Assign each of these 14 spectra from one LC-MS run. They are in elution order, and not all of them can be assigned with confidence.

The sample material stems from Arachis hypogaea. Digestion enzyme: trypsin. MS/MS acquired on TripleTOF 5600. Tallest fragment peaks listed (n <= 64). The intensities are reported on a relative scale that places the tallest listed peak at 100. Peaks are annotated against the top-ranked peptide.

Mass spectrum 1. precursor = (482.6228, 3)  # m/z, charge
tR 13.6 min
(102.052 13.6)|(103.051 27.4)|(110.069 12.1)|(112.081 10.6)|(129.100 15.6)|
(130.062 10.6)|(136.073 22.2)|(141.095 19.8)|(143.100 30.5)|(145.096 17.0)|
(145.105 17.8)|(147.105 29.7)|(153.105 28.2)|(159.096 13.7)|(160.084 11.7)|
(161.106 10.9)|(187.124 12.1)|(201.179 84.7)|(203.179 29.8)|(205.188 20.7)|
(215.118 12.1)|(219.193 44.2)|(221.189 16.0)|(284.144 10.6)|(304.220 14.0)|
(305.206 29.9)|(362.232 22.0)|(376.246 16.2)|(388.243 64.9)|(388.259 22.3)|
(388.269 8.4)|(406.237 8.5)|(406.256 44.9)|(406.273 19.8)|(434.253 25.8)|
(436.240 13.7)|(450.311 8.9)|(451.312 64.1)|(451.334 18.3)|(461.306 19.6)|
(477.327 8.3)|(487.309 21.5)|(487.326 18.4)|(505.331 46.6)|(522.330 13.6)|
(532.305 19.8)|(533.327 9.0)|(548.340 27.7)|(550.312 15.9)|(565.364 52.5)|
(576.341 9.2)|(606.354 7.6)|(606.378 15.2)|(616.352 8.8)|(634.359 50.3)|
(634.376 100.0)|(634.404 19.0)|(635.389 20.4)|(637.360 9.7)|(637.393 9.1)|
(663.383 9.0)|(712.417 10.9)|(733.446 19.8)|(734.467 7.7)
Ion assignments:
y1: 451.312
y2: 565.364
y3: 712.417
b1: 406.256
b2: 505.331
b3: 634.376
b4: 733.446
y2-NH3: 548.340
b2-H2O: 487.326
b3-H2O: 616.352
a2: 477.327
a3: 606.378
Possible identities: {"[iTRAQ8plex]-TVEVFNK[iTRAQ8plex] with an M+1 precursor": "99%"}
Elemental formula: C52[13C]14H109N15[15N]2O18
Bonds covered: 6 of 6

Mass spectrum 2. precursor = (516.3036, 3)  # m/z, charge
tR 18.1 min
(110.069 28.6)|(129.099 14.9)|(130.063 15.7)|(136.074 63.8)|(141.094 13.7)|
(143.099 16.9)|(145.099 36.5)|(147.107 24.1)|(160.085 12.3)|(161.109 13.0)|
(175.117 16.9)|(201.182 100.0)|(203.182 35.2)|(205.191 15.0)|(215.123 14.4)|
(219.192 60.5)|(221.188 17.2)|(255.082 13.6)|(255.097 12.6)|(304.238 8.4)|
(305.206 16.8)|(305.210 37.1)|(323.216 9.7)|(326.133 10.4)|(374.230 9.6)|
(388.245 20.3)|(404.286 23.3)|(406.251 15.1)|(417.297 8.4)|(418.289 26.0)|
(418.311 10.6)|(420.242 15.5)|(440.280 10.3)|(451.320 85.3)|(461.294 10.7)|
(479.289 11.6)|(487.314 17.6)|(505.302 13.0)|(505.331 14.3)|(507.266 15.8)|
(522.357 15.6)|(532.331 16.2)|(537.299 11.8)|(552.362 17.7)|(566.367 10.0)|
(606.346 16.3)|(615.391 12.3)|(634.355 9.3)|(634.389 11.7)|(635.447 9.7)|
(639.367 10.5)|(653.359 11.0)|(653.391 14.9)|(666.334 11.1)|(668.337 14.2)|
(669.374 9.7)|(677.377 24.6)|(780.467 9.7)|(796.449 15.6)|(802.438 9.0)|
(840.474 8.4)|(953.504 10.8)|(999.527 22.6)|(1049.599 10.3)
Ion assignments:
y1: 451.320
y2: 522.357
y3: 635.447
b1: 420.242
b2: 507.266
b3: 606.346
b4: 677.377
y2-NH3: 505.331
imm(Y): 136.074
Possible identities: {"[iTRAQ8plex]-DSVAYALAK[iTRAQ8plex] with an M+1 precursor": "99%"}
Elemental formula: C56[13C]14H116N16[15N]2O20
Bonds covered: 7 of 8

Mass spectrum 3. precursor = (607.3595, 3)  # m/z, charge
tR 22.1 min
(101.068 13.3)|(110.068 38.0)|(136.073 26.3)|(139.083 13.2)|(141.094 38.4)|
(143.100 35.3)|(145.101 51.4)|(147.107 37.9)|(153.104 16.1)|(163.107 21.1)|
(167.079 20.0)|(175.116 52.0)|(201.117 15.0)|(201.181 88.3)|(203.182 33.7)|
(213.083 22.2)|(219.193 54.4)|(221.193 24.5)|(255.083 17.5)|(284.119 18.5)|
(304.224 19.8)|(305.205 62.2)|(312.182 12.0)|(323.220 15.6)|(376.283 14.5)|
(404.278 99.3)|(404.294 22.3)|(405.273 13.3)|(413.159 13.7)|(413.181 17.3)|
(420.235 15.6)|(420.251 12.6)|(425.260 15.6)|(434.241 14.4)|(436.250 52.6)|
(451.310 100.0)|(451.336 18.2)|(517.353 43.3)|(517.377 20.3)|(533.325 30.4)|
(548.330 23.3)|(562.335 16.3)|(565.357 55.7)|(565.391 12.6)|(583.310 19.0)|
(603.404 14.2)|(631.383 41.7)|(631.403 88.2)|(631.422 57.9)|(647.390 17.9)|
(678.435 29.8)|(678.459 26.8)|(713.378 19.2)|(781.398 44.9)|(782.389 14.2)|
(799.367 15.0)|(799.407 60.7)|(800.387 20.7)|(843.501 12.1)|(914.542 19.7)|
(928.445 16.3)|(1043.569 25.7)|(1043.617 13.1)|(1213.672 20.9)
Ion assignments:
y1: 451.310
y2: 565.357
y3: 678.435
b1: 404.278
b2: 517.353
b3: 631.403
b5: 843.501
b6: 914.542
b7: 1043.569
y2-NH3: 548.330
a1: 376.283
a3: 603.404
Possible identities: {"[iTRAQ8plex]-VLNPN[Deamidated]AEVLNK[iTRAQ8plex]": "80%", "[iTRAQ8plex]-VLNPNAEVLNK[iTRAQ8plex] with an M+1 precursor": "10%"}

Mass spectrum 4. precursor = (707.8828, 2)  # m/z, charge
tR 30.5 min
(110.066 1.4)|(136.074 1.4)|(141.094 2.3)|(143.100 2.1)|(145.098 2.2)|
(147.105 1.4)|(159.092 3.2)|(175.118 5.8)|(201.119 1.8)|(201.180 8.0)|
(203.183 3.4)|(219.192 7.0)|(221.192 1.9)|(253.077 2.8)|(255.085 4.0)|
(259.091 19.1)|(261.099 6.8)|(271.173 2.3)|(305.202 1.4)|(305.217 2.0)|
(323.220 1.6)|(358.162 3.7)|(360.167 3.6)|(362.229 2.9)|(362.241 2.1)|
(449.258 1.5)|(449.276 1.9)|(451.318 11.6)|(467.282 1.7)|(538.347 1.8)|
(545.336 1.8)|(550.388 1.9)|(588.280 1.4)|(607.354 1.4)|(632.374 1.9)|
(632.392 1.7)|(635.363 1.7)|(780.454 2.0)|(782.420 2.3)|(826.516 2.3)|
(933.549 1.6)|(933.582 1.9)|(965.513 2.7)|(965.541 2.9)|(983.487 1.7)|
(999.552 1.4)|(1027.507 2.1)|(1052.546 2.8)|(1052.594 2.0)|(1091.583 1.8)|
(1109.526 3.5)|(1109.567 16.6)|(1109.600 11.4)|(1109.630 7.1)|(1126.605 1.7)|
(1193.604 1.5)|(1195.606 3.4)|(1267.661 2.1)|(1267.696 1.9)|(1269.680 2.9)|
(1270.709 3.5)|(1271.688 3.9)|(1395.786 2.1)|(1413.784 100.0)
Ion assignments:
y1: 175.118
y5: 545.336
y6: 632.374
y8: 965.513
y9: 1052.546
b1: 362.229
b2: 449.258
b4: 782.420
b7: 1027.507
b8: 1126.605
y2-NH3: 271.173
a3: 607.354
imm(W): 159.092
Possible identities: {"[iTRAQ8plex]-GSWFSGTVIR with an M+1 precursor": "85%", "another sequence or form": "15%"}
Elemental formula: C58[13C]7H100N17[15N]O17
Bonds covered: 7 of 9

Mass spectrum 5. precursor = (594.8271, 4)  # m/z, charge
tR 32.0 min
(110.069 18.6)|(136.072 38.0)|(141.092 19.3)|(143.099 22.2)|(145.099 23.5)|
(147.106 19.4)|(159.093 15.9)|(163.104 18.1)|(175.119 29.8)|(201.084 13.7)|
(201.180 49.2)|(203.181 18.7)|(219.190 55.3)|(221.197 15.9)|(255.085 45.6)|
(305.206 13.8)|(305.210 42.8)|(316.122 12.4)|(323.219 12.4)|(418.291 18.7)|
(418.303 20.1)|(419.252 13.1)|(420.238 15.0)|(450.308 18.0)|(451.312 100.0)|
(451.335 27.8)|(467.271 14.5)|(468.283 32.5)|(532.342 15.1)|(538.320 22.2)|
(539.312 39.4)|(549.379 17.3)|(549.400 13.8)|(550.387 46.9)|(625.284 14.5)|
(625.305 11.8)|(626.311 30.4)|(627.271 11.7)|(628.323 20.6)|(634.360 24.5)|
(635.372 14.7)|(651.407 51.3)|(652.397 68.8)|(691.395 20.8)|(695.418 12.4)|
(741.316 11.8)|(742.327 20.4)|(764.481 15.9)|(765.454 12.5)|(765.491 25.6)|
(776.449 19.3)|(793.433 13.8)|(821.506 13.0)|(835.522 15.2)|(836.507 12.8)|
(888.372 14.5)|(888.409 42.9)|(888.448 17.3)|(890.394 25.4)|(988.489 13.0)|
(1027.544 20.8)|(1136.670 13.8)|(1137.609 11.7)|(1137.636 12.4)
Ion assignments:
y1: 451.312
y2: 550.387
b1: 419.252
b7: 1027.544
imm(H): 110.069
Possible identities: {"[iTRAQ8plex]-NSLGHVDLNIDDLDVK[iTRAQ8plex] with an M+1 precursor": "20%", "[iTRAQ8plex]-NSLGHVDLN[Deamidated]IDDLDVK[iTRAQ8plex]": "10%", "[iTRAQ8plex]-N[Deamidated]SLGHVDLNIDDLDVK[iTRAQ8plex]": "5%", "another sequence or form": "65%"}

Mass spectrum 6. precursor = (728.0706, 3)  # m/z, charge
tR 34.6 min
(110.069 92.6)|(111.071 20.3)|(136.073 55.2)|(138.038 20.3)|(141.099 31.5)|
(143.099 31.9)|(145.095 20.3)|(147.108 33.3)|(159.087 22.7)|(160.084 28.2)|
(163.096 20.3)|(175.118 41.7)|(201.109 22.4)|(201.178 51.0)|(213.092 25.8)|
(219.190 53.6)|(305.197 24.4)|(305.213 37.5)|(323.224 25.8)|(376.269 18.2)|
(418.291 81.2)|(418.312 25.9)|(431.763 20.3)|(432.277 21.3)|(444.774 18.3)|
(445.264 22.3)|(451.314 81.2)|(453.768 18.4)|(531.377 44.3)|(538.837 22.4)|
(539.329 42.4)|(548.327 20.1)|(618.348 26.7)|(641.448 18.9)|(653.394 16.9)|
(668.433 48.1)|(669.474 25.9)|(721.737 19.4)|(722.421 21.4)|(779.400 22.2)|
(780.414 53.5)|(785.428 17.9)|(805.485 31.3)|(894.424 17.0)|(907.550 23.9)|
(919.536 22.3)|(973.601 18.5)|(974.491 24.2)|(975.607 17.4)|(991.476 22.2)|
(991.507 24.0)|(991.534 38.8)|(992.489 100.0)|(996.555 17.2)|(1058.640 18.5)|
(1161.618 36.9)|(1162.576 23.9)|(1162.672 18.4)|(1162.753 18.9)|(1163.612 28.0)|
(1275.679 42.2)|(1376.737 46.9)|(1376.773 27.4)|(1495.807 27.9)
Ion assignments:
y1: 175.118
y6: 779.400
y7: 894.424
y8: 991.476
b1: 418.291
b2: 531.377
b3: 668.433
b4: 805.485
b5²⁺: 453.768
b5-H2O²⁺: 444.774
b7-H2O: 1058.640
precursor-NH3³⁺: 721.737
imm(H): 110.069
imm(H) 13C: 111.071
y8 13C: 992.489
Possible identities: {"[iTRAQ8plex]-ILHHTIGLPDFSQELR with an M+2 precursor": "99%"}
Elemental formula: C92[13C]7H158N27[15N]O27
Bonds covered: 9 of 15

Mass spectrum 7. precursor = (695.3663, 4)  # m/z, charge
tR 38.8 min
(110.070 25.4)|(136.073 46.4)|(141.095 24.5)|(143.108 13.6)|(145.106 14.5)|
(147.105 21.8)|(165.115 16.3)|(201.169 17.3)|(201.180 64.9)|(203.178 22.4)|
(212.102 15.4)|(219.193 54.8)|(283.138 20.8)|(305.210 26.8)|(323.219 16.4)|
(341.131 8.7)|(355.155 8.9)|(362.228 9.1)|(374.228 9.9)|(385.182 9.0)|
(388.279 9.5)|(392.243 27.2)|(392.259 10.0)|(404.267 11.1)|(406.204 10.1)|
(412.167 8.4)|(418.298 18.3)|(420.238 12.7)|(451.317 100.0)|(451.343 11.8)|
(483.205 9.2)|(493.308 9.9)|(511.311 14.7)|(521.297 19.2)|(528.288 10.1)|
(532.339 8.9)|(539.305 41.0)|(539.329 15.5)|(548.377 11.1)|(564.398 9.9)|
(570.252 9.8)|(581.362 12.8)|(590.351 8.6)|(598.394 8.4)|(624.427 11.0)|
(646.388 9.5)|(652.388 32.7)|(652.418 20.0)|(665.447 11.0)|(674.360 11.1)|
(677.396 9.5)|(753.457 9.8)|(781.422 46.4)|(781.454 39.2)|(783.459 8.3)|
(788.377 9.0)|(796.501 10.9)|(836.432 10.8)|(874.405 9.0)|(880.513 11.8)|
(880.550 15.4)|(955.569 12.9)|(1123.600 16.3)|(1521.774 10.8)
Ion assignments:
y1: 451.317
y2: 564.398
y3: 665.447
y4: 796.501
b1: 392.243
b2: 539.305
b3: 652.388
b4: 781.454
b5: 880.513
b7: 1123.600
b2-H2O: 521.297
a2: 511.311
cleaved tag: 305.210
Possible identities: {"[iTRAQ8plex]-SFIEVNEEGTEAAAASAMTIK[iTRAQ8plex] with an M+1 precursor": "95%"}
Elemental formula: C106[13C]14H197N29[15N]2O41S
Bonds covered: 10 of 20

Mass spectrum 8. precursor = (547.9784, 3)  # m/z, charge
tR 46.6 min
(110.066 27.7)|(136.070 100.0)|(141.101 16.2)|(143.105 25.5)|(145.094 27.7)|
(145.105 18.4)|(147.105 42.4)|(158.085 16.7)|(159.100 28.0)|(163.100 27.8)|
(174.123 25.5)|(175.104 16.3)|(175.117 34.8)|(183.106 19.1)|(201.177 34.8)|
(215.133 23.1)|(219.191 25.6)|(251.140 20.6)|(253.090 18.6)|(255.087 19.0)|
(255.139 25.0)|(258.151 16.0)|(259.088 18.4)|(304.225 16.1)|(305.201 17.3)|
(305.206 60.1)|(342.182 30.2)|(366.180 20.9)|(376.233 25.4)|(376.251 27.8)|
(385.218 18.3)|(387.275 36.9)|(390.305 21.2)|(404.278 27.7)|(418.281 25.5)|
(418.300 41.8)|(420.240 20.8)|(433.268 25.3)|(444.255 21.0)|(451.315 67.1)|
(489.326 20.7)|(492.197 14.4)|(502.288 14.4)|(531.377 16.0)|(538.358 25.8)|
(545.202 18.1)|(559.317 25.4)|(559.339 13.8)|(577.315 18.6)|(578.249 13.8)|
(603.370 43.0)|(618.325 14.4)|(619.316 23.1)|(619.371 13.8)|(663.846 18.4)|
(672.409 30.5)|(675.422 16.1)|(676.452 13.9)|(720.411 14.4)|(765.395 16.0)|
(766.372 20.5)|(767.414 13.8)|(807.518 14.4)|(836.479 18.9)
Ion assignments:
y1: 175.117
y3: 387.275
y4: 502.288
y5: 559.317
y6: 672.409
b1: 418.300
b2: 531.377
b4: 675.422
a1: 390.305
Possible identities: {"[iTRAQ8plex]-IISGMYLGDIVR with an M+1 precursor": "85%", "[iTRAQ8plex]-LISGMYLGDIVR with an M+1 precursor": "5%"}
Elemental formula: C67[13C]7H125N18[15N]O20S
Bonds covered: 8 of 11

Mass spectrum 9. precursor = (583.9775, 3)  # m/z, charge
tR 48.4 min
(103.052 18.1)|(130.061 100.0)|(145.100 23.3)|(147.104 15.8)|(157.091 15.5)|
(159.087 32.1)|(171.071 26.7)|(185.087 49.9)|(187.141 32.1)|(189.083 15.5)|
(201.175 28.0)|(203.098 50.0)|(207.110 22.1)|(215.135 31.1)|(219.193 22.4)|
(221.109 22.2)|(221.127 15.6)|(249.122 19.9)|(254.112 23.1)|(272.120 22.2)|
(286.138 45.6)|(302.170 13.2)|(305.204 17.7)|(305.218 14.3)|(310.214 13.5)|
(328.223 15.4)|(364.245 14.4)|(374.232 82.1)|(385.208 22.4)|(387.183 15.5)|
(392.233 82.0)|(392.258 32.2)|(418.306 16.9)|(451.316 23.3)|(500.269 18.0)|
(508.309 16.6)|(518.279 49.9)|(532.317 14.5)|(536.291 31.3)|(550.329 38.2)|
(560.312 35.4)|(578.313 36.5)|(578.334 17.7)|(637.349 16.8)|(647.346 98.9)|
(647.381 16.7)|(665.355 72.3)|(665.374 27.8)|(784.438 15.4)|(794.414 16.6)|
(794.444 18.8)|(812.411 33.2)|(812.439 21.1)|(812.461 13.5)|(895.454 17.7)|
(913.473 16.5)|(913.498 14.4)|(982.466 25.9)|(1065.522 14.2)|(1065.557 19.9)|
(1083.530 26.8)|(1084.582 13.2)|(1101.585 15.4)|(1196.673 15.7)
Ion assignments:
y2: 221.109
y5: 536.291
b2: 578.334
b3: 665.355
b4: 812.411
b5: 913.473
y5-H2O: 518.279
b2-H2O: 560.312
b3-H2O: 647.346
b4-H2O: 794.414
b5-H2O: 895.454
b7-H2O: 1083.530
a1: 364.245
a2: 550.329
a3: 637.349
precursor-NH3³⁺: 578.313
int STL: 302.170
int TLI-H2O: 310.214
int TLI: 328.223
Possible identities: {"[iTRAQ8plex]-SWSFTSTLITTTT": "99%"}
Elemental formula: C72[13C]7H124N17[15N]O26
Bonds covered: 6 of 12

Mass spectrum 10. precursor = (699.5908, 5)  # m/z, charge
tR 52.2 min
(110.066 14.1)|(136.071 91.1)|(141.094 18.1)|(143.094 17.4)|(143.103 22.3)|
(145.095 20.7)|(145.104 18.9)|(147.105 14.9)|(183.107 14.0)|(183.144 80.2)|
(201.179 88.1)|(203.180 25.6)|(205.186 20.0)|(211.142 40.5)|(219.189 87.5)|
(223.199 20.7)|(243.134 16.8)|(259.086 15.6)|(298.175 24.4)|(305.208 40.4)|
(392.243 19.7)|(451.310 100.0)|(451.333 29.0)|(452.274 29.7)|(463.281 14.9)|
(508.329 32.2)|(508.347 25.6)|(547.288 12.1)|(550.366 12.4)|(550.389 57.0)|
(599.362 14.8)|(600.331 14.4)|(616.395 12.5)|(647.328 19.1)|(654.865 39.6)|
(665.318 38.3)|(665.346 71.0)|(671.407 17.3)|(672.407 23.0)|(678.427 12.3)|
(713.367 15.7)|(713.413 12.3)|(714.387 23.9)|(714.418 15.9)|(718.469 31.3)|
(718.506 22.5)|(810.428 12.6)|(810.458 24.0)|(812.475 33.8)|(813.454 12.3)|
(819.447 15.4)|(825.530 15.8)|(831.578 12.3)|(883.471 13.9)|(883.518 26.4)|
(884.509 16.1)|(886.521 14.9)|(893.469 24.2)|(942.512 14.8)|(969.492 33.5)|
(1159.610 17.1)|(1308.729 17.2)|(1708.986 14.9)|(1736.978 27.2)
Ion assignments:
y1: 451.310
y2: 550.389
y4: 825.530
b1: 392.243
b2: 463.281
b4: 665.346
b7: 1308.729
b7²⁺: 654.865
b10²⁺: 819.447
b11: 1736.978
b12²⁺: 942.512
b4-H2O: 647.328
b10-H2O²⁺: 810.458
int PIS: 298.175
int PNK[iTRAQ8plex]IE: 886.521
Possible identities: {"[iTRAQ8plex]-SASDPNK[iTRAQ8plex]IESVFPLPISNYFQVK[iTRAQ8plex] with an M+1 precursor": "65%", "[iTRAQ8plex]-SASDPNK[iTRAQ8plex]IESVFPLPISN[Deamidated]YFQVK[iTRAQ8plex]": "15%", "[iTRAQ8plex]-SASDPNK[iTRAQ8plex]IESVFPLPISNYFQ[Deamidated]VK[iTRAQ8plex]": "5%"}

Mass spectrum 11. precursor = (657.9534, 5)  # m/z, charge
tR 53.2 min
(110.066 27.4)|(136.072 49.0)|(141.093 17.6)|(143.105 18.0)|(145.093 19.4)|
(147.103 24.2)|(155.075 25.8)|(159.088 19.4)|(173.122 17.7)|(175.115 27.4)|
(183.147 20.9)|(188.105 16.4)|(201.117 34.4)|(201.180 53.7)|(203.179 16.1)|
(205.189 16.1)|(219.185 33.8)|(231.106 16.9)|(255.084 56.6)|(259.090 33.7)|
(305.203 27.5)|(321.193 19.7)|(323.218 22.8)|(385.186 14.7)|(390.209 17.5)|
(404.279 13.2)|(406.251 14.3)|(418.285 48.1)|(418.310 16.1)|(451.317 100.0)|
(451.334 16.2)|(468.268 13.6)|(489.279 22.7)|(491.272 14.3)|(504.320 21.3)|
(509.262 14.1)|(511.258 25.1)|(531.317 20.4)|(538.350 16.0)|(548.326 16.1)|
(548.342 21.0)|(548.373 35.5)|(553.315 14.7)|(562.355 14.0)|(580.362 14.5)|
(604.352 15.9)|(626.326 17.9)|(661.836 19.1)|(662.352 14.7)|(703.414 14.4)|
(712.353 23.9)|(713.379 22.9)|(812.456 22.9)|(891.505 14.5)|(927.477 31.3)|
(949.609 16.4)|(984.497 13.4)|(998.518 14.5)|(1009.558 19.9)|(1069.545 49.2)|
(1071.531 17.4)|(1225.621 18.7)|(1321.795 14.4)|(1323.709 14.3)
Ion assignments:
y3: 390.209
y4: 489.279
y5: 626.326
y6: 713.379
y8: 927.477
y9: 998.518
y10: 1069.545
y12: 1225.621
y13²⁺: 661.836
Possible identities: {"[iTRAQ8plex]-LNPLVTSLSLYDIAGTPGVAADVSHVNTR with an M+1 precursor": "40%", "[iTRAQ8plex]-LN[Deamidated]PLVTSLSLYDIAGTPGVAADVSHVNTR": "30%", "another sequence or form": "30%"}

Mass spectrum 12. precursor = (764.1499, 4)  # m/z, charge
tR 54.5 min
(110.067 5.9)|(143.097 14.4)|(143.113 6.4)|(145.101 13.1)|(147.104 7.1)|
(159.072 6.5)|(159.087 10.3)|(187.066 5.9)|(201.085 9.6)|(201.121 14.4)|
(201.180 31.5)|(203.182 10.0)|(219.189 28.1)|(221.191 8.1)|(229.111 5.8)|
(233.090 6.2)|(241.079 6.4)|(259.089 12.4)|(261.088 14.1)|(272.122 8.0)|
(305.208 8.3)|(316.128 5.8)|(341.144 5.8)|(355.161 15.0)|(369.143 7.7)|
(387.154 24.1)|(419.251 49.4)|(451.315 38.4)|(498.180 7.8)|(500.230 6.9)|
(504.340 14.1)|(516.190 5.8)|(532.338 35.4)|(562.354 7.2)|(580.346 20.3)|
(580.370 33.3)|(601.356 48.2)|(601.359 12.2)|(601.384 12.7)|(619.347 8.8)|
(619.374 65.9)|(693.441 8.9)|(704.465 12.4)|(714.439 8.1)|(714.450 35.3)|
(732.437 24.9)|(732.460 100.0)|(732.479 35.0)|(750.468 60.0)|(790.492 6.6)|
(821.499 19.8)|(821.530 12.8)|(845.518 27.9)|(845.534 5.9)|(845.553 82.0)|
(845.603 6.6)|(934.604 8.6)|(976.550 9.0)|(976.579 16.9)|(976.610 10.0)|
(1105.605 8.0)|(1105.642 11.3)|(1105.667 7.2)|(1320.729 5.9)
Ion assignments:
y1: 451.315
y2: 580.370
y3: 693.441
y4: 750.468
y5: 821.499
y6: 934.604
y10: 1320.729
b1: 419.251
b2: 532.338
b3: 619.374
b4: 732.460
b5: 845.534
b6: 976.579
b7: 1105.605
y2-H2O: 562.354
b3-H2O: 601.359
b4-H2O: 714.450
a2: 504.340
int AE: 201.085
int LS: 201.121
int ME: 261.088
int N[Deamidated]GV: 272.122
Possible identities: {"[iTRAQ8plex]-NLSLIMEEN[Deamidated]GVDIADAELAGLEK[iTRAQ8plex]": "75%", "[iTRAQ8plex]-NLSLIMEENGVDIADAELAGLEK[iTRAQ8plex] with an M+1 precursor": "10%"}

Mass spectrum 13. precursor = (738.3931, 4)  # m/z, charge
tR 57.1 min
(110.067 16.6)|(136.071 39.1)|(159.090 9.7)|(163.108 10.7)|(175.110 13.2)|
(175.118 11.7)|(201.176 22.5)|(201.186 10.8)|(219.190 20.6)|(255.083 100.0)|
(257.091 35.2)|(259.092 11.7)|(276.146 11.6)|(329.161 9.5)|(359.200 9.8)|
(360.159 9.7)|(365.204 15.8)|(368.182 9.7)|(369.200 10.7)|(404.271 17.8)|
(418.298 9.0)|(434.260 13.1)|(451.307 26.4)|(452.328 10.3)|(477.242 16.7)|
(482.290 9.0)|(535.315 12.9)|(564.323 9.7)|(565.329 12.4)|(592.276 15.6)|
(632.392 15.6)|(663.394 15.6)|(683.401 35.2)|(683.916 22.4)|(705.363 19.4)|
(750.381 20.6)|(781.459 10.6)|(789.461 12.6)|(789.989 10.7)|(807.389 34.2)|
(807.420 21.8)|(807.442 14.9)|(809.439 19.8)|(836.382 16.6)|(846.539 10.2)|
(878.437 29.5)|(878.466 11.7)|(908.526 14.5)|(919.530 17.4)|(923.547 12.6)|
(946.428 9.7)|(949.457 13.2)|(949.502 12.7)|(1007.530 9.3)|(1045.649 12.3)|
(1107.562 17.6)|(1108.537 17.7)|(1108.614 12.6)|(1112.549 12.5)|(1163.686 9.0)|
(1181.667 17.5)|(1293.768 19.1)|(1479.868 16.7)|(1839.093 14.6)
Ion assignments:
y1: 175.118
y4: 564.323
y6: 750.381
y7: 807.389
y8: 878.437
y9: 949.457
y10: 1112.549
b1: 434.260
b3: 632.392
b5: 846.539
b8: 1181.667
b10²⁺: 683.401
b14²⁺: 919.530
b8-H2O: 1163.686
int VME: 360.159
y4 13C: 565.329
Possible identities: {"[iTRAQ8plex]-EVVLTPTHLAIVMEYAAGGELFER with an M+1 precursor": "99%"}
Elemental formula: C127[13C]7H213N32[15N]O39S
Bonds covered: 12 of 23

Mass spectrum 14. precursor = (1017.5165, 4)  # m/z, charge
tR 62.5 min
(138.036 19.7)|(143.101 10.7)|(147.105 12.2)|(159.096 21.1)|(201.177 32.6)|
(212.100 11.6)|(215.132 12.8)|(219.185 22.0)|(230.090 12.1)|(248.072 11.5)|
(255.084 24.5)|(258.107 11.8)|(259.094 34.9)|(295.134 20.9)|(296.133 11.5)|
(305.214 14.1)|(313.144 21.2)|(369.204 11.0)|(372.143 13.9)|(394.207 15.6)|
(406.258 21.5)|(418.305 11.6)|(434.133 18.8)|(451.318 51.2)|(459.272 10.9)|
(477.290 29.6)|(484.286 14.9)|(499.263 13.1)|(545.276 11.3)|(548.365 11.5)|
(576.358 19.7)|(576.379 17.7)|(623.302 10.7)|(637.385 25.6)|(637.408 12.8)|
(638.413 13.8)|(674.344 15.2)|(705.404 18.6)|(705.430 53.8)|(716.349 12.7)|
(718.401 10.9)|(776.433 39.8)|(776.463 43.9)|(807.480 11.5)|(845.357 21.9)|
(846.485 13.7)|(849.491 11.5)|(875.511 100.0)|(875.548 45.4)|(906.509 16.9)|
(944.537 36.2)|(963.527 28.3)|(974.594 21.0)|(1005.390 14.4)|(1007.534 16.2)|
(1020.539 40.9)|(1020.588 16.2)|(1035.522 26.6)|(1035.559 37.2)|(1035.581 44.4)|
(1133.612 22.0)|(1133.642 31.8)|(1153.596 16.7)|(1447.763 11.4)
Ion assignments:
y1: 451.318
y2: 637.408
y4: 849.491
y5: 906.509
y6: 963.527
y7: 1020.539
y8: 1133.612
b1: 406.258
b2: 477.290
b3: 576.358
b4: 705.404
b5: 776.433
b6: 875.511
b7: 1035.559
a3: 548.365
int GGP: 212.100
int GAE: 258.107
int SC[Carbamidomethyl]AD: 434.133
cleaved tag: 305.214
y2 13C: 638.413
Possible identities: {"[iTRAQ8plex]-TAVEAVC[Carbamidomethyl]PNTVSC[Carbamidomethyl]ADILALGAEISSVLGGGPDWK[iTRAQ8plex] with an M+1 precursor": "85%", "another sequence or form": "15%"}
Elemental formula: C163[13C]14H289N45[15N]2O57S2
Bonds covered: 14 of 33